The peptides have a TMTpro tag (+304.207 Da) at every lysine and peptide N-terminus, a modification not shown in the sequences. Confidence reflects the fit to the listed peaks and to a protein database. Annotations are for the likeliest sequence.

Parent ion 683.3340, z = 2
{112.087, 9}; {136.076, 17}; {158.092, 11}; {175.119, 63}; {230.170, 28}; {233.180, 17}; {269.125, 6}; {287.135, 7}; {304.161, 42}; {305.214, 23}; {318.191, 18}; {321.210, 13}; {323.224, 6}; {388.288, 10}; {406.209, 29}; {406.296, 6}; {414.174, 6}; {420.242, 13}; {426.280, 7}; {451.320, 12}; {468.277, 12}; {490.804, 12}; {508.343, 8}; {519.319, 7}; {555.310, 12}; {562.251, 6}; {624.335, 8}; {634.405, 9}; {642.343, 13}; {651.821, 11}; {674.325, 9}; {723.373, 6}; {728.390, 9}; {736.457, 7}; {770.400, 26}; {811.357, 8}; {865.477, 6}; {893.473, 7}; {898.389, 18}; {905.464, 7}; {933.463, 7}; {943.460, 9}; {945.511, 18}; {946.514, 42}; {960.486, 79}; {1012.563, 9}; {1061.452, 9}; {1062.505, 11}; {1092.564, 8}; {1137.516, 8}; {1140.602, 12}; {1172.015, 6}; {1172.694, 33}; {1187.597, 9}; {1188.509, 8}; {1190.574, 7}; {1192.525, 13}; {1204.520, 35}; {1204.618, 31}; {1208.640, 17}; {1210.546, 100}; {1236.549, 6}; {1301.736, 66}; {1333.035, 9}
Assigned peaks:
175.119	y1 +R
304.161	y2 +E
811.357	y6
898.389	y7 +S
468.277	b1 +Y
555.310	b2 +S
642.343	b3 +S
770.400	b4 +Q
933.463	b5 +Y
1062.505	b6 +E
158.092	y1-NH3
287.135	y2-NH3
624.335	b3-H2O
905.464	a5
674.325	precursor-H2O++
112.087	immonium R-NH3
136.076	immonium Y
305.214	whole tag
What it could be:
1) YSSQYEER (99%)
Molecular formula: C53[13C]7H89N13[15N]2O21
Theoretical neutral mass: 1364.6533 Da
Precursor mass error: +0.1 ppm
Observed mass: 1364.653 Da

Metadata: Species of origin: Mus musculus. Recorded for this sample: strain: C57BL/6J; genotype: wild type; mixed in run: ages 6, 15, 24 and 30 months. Enzyme used for proteolysis: trypsin. Mass spectrometer: Orbitrap Fusion Lumos.